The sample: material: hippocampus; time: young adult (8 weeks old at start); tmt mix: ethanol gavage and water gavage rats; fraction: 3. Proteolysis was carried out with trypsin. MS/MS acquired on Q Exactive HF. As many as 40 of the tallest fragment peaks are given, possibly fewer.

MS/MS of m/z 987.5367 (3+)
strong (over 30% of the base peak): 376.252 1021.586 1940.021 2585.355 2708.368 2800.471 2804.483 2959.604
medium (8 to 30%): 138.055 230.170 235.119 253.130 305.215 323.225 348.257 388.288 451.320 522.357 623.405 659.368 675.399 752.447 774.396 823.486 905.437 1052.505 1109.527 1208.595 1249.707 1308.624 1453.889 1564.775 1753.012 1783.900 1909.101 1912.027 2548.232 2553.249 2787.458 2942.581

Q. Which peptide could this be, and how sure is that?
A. [TMTpro]-APADDMFGVGNQK[TMTpro]PTAETAK[TMTpro]
Assignment confidence: 99%
Alternative assignments: -

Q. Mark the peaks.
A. 305.215 -> tag ion, 348.257 -> a1, 376.252 -> b1, 451.320 -> y1, 522.357 -> y2, 623.405 -> y3, 659.368 -> b4, 752.447 -> y4, 774.396 -> b5, 823.486 -> y5, 905.437 -> b6, 1021.586 -> y7, 1052.505 -> b7, 1109.527 -> b8, 1208.595 -> b9, 1453.889 -> y8, 1753.012 -> y11, 1909.101 -> y13, 1912.027 -> a13, 1940.021 -> b13, 2585.355 -> y19